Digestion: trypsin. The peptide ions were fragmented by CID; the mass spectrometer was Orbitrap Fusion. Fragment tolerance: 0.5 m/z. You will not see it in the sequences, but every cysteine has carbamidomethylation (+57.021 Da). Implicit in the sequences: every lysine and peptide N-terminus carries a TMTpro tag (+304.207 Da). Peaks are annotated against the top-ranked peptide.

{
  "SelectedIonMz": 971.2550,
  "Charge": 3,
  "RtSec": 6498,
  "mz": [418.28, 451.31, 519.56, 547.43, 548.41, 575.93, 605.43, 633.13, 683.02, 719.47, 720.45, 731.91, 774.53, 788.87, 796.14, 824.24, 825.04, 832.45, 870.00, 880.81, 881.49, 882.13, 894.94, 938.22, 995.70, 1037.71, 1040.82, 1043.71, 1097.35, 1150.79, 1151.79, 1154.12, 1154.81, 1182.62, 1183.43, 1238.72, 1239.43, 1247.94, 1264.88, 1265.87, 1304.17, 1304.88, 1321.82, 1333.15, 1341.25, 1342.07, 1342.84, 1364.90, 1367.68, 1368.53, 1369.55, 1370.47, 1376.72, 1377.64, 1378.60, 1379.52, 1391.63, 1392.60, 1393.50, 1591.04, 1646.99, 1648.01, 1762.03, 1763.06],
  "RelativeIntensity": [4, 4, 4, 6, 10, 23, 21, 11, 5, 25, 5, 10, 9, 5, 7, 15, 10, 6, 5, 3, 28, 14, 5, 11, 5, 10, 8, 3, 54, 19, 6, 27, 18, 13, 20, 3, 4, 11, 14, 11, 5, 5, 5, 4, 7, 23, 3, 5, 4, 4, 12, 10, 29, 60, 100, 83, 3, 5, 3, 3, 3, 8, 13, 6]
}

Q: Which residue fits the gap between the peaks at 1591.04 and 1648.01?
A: For a gap of 56.97, the match is glycine (G), with residue mass 57.02.

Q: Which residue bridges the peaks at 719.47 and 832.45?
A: A difference of 112.98 is observed; it matches leucine or isoleucine (L/I), residue mass 113.08.

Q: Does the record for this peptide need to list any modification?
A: No.

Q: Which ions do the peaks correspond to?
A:
  1097.35 y12 2+
  881.49 b11 2+
  1154.12 b13 2+
  719.47 b4
  575.93 y5 2+
  605.43 y3
  1183.43 y14 2+
  1150.79 y5
  824.24 b10 2+
  1264.88 b6
  1762.03 b11
  1182.62 b14 2+
  1265.87 y6
  1247.94 y15 2+
  633.13 b6 2+
  938.22 b12 2+
  731.91 y12 3+
  1037.71 y4
  548.41 y2
  774.53 b9 2+
  1648.01 y10
  1040.82 y11 2+
  796.14 y9 2+
  1763.06 b11 13C
  1151.79 y5 13C
  832.45 b5
  547.43 b2
  720.45 b4 13C
  1364.90 y7
  1321.82 b7
  1304.88 b7-NH3
  683.02 y7 2+
  418.28 b1
  451.31 y1
  1591.04 y9
  1646.99 b10

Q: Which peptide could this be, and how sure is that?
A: LEGDLKGPEVDIKGPK
Estimated confidence: secure, 99%

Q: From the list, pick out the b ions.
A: b1, b2, b4, b5, b6, b7, b9, b10, b11, b12, b13 and b14.

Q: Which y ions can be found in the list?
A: y1, y2, y3, y4, y5, y6, y7, y9, y10, y11, y12, y14 and y15.

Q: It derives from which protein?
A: Neuroblast differentiation-associated protein AHNAK (AHNAK, Q09666), residues 3568 to 3583.